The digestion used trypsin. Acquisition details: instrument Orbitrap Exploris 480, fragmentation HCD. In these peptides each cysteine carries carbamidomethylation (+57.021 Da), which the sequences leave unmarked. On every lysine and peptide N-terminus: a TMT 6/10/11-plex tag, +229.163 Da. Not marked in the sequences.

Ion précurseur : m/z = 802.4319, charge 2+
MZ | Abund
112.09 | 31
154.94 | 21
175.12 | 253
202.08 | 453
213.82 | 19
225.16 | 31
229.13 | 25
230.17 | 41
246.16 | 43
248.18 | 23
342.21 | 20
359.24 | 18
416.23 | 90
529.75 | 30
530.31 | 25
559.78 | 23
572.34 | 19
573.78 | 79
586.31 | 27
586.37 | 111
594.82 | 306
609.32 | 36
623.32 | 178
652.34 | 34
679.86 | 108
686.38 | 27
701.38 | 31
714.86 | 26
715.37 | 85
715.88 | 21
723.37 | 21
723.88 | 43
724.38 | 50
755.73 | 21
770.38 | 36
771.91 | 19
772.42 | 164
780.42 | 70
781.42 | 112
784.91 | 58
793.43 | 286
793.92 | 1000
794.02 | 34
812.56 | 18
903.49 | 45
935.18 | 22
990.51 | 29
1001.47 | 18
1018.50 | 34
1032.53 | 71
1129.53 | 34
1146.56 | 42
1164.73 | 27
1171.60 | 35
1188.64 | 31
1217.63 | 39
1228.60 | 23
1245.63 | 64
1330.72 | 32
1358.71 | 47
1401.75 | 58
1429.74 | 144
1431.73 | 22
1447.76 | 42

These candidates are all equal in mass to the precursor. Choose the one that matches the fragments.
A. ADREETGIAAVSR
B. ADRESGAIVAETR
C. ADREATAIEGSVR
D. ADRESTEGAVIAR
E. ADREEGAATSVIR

Answer: D, ADRESTEGAVIAR.

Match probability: 0.99
Peak identities: y1 +R = 175.12, y2 +A = 246.16, y3 +I = 359.24, y6 +GAV = 586.37, y9 +STE = 903.49, y10 +E = 1032.53, y11 +R = 1188.64, y11(2+) = 594.82, y12(2+) +D = 652.34, b2 +AD = 416.23, b3 +R = 572.34, b4 +E = 701.38, b7 +STE = 1018.50, b9 +GA = 1146.56, b9(2+) = 573.78, b10 +V = 1245.63, b10(2+) = 623.32, b11 +I = 1358.71, b11(2+) = 679.86, b12 +A = 1429.74, b12(2+) = 715.37, y2-NH3 = 229.13, y3-NH3 = 342.21, y11-NH3 = 1171.60, y11-NH3(2+) = 586.31, b7-NH3 = 1001.47, b8-NH3(2+) = 529.75, b9-NH3 = 1129.53, b10-NH3 = 1228.60, a7 = 990.51, a10 = 1217.63, a11 = 1330.72, a12 = 1401.75, prec-H2O(2+) = 793.43, prec-NH3(2+) = 793.92, immonium R-NH3 = 112.09, cleaved tag = 230.17